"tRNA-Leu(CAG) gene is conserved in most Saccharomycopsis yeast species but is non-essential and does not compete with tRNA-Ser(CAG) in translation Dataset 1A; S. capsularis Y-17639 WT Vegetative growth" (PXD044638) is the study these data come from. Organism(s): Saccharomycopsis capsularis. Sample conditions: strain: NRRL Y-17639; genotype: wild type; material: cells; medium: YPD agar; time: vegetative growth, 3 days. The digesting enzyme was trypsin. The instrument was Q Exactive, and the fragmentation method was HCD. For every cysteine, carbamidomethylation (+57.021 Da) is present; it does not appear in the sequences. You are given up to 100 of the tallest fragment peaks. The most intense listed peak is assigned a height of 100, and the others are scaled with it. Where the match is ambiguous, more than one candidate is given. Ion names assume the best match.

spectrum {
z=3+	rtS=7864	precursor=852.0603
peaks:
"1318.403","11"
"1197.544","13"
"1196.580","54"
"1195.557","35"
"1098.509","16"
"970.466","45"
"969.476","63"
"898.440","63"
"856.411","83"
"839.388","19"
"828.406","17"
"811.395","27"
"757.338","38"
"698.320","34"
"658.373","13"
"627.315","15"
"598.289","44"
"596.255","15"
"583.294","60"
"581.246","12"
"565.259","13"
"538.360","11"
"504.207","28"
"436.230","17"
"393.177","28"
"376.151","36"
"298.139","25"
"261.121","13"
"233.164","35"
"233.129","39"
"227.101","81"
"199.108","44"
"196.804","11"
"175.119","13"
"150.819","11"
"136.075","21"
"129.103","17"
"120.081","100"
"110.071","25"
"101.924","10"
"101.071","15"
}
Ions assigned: y1 = 175.119; y3 = 436.230; y4 = 583.294; y5 = 698.320; y6 = 811.395; y7 = 898.440; y9 = 1098.509; y10 = 1195.557; y10^2 = 598.289; b7 = 757.338; b8 = 856.411; b9 = 969.476; b8-NH3 = 839.388; a2 = 233.164; int. PE-CO = 199.108; int. PE = 227.101; int. PEA = 298.139; immonium Q = 101.071; immonium H = 110.071; immonium F = 120.081
Sequences that fit:
* LFNGGHMVP[Oxidation]M[Oxidation]DQPEASLDFFNR, 85%
Mods: oxidation on P9 and oxidation on M10
Formula: C112H164N30O35S2
Precursor error: +6.8 ppm
Share of listed intensity explained: 66%
Bonds covered: 11 of 21
From protein: Carboxypeptidase (DASC09_019470, A0AAV5QJ30)
Stretches of unproven order: L1-M7, M10-Q12, E14-A15, F20-N21